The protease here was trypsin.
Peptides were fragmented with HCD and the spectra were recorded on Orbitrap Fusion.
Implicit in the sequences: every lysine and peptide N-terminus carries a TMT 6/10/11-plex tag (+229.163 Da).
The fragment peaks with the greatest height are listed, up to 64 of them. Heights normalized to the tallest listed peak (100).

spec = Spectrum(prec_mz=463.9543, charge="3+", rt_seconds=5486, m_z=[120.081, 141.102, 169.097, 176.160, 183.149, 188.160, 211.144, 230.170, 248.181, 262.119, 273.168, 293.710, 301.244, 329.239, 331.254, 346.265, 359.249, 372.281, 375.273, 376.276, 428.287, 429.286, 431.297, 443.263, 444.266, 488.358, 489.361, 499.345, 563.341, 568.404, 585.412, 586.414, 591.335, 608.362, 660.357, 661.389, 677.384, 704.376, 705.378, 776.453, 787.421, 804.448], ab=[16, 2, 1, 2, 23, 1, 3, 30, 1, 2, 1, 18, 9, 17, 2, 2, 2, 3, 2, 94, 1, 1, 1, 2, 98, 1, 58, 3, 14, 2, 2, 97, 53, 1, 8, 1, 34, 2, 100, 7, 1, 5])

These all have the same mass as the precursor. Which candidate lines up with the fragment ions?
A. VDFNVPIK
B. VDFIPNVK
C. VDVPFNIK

The peptide is VDFNVPIK (A).

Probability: 99%
Explained peaks: 120.081 is F immonium; 183.149 is int. PI-CO; 211.144 is int. PI; 230.170 is cleaved tag; 262.119 is int. FN; 293.710 is y3 2+; 301.244 is a1; 329.239 is b1; 359.249 is y1-NH3; 376.276 is y1; 444.266 is b2; 489.361 is y2; 563.341 is a3; 568.404 is y3-H2O; 586.414 is y3; 591.335 is b3; 677.384 is a4; 705.378 is b4; 776.453 is a5; 787.421 is b5-NH3; 804.448 is b5